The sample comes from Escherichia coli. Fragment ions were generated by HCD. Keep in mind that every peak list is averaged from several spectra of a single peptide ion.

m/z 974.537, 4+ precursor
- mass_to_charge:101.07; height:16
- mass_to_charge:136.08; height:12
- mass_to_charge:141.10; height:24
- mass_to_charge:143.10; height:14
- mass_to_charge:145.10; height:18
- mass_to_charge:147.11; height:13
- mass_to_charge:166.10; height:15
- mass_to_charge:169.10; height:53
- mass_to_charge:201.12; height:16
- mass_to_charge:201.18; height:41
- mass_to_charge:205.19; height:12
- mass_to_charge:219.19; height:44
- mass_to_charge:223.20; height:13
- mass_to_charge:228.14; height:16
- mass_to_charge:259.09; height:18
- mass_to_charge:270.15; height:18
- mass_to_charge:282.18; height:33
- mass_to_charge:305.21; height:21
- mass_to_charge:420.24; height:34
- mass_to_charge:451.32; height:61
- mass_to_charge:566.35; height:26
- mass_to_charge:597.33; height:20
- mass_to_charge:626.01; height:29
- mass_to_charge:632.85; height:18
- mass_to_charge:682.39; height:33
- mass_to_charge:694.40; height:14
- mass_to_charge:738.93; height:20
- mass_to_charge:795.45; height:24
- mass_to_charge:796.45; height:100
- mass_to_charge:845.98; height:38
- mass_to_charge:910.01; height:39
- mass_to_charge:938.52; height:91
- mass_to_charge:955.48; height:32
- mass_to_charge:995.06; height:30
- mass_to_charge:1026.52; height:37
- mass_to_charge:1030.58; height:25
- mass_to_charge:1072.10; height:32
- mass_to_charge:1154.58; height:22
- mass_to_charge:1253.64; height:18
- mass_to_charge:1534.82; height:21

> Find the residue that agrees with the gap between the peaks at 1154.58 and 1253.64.
The gap equals 99.06 and corresponds to valine (V), which has a residue mass of 99.07.

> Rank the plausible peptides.
[iTRAQ8plex]-DK[iTRAQ8plex]PEDAVLDVQGIATVTPAIVQAC[Carbamidomethyl]TQDK[iTRAQ8plex] (near certain)

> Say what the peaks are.
101.07 Imm-Q, 141.10 int(PA-CO), 169.10 int(PA), 201.12 int(TV), 228.14 int(VQ), 270.15 int(TPA), 282.18 int(PAI), 305.21 cleaved tag, 420.24 b1, 451.32 y1, 566.35 y2, 597.33 b5++, 632.85 b6++, 682.39 b7++, 694.40 y3, 738.93 b8++, 795.45 y4, 796.45 b9++, 845.98 b10++, 910.01 b11++, 938.52 b12++, 955.48 y5, 995.06 b13++, 1026.52 y6, 1030.58 b14++, 1072.10 b15-H2O++, 1154.58 y7, 1253.64 y8, 1534.82 y11

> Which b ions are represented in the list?
b1, b5, b6, b7, b8, b9, b10, b11, b12, b13 and b14.

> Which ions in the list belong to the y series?
y1, y2, y3, y4, y5, y6, y7, y8 and y11.

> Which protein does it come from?
Acid stress chaperone HdeA (hdeA, P0AES9), residues 64 to 91.